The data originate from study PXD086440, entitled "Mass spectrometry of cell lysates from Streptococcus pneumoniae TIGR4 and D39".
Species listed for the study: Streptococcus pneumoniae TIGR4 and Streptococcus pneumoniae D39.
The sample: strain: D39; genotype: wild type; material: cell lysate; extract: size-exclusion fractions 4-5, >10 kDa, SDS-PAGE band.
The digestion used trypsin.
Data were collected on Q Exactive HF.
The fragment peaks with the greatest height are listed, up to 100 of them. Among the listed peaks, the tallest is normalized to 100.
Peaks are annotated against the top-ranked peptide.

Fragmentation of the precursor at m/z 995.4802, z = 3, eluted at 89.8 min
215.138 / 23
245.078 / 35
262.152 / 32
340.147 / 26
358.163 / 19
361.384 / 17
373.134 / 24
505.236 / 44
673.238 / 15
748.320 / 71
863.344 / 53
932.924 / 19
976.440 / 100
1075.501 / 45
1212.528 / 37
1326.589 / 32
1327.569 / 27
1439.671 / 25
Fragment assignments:
mz,ion
976.44,y8
748.32,y6
863.34,y7
1075.50,y9
505.24,y4
245.08,internal DE
262.15,y2
1326.59,y11
340.15,b3-H2O
1439.67,y12
373.13,internal DEQ
215.14,a2
358.16,b3
Likeliest peptide: ELDEQFVKDELAQLNHVIDQDNESR (fairly high, 90%)
Molecular formula: C126H198N36O48 | Monoisotopic mass: 2983.4159 Da | Error: +1.0 ppm | Explained intensity: 82% | Cleavages seen: 9 of 24 | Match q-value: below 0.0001 | Taxon: Streptococcus pneumoniae | Precursor neutral mass: 2983.419 Da | Order not shown by the fragments: E1-D3, E4-Q13, N15-H16, Q20-D21, N22-E23, S24-R25